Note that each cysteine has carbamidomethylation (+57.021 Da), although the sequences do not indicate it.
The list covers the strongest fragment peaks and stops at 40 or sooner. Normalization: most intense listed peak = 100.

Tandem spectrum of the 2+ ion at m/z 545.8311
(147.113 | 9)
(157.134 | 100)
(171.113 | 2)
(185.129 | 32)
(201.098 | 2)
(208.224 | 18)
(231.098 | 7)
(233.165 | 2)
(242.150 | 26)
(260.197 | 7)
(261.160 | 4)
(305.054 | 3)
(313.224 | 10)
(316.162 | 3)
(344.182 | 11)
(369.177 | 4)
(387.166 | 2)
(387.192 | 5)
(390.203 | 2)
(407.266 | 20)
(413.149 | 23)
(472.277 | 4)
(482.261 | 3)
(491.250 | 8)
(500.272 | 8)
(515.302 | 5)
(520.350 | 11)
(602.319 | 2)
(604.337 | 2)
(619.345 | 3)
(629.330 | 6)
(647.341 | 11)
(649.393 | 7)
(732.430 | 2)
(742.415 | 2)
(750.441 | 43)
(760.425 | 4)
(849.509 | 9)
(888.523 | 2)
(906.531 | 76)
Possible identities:
#1 ALGVTEIFIK	99%
PTMs: none | Elemental formula: C52H87N11O14 | Explained intensity: 76% | From protein: Neuroserpin (Serpini1, O35684) | Location: 309-318 | Species: Mus musculus | Residues the ladder does not order: A1-L2
Marked peaks:
147.113 → y1
260.197 → y2
407.266 → y3
520.350 → y4
649.393 → y5
750.441 → y6
849.509 → y7
906.531 → y8
185.129 → b2
242.150 → b3
732.430 → y6-H2O
888.523 → y8-H2O
157.134 → a2
171.113 → internal LG
231.098 → internal TE
233.165 → internal IF-CO
261.160 → internal IF
344.182 → internal TEI
390.203 → internal EIF
491.250 → internal TEIF

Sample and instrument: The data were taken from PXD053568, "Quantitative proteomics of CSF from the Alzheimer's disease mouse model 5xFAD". The sample derives from Mus musculus. Recorded for this sample: material: cerebrospinal fluid. Enzymatic digestion was performed using trypsin. The mass spectrometer used was Q Exactive HF, with HCD as the fragmentation method.